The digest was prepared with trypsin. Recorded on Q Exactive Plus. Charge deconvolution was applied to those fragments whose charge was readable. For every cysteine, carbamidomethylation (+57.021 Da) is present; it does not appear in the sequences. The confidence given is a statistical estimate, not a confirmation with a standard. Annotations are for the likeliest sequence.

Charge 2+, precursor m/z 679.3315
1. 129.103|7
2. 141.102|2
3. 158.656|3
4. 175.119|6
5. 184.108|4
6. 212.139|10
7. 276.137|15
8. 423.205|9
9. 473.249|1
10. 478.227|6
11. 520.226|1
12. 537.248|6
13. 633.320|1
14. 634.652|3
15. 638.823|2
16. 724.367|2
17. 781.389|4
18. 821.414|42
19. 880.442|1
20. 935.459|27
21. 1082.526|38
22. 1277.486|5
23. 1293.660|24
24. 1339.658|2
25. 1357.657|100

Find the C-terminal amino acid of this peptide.
R = arginine.

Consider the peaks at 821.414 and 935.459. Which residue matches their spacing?
The difference is 114.045, which corresponds to asparagine (N), residue mass 114.043.

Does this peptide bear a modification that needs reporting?
Reportable modification: yes; oxidation on M1.

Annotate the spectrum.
{"175.12": "y1", "478.23": "y4", "724.37": "y6", "821.41": "y7", "935.46": "y8", "1082.53": "y9", "276.14": "b2", "423.21": "b3", "537.25": "b4", "880.44": "b7", "212.14": "b2-CH4SO", "473.25": "b4-CH4SO", "520.23": "b4-NH3", "1357.66": "precursor"}

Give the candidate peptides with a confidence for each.
M(+15.99)KFNPFVTSDR
Confidence: 0.99